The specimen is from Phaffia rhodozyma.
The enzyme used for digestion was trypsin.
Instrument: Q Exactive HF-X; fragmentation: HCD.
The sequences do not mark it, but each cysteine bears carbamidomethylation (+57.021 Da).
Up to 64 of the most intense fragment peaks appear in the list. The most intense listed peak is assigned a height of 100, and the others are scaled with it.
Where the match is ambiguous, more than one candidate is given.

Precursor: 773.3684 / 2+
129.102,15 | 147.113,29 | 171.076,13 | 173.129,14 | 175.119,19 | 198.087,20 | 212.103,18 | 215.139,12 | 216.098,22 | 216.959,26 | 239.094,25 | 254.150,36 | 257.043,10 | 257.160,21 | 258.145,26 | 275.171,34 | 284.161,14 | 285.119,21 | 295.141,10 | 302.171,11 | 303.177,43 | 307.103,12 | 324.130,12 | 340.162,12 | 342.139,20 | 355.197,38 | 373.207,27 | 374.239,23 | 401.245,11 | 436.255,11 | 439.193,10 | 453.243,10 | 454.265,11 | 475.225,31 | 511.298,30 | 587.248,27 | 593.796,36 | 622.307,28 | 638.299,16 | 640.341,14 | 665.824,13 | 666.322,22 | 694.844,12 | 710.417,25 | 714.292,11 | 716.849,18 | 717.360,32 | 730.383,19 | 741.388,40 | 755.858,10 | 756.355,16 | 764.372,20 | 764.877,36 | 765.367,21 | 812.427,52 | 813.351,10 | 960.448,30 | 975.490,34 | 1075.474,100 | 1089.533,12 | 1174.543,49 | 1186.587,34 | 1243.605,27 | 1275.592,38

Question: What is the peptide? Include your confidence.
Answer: GGTSGPNYATEHVQK (99%)

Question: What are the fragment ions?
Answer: 129.102 (y1-H2O+) | 147.113 (y1+) | 198.087 (b3-H2O+) | 216.098 (b3+) | 257.160 (y2-H2O+) | 258.145 (y2-NH3+) | 275.171 (y2+) | 285.119 (b4-H2O+) | 342.139 (b5-H2O+) | 374.239 (y3+) | 439.193 (b6-H2O+) | 511.298 (y4+) | 593.796 (y10++) | 622.307 (y11++) | 640.341 (y5+) | 665.824 (y12++) | 741.388 (y6+) | 812.427 (y7+) | 975.490 (y8+) | 1089.533 (y9+) | 1186.587 (y10+) | 1243.605 (y11+)

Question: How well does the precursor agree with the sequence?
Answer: A theoretical m/z of 773.3682 puts the error at +0.2 ppm.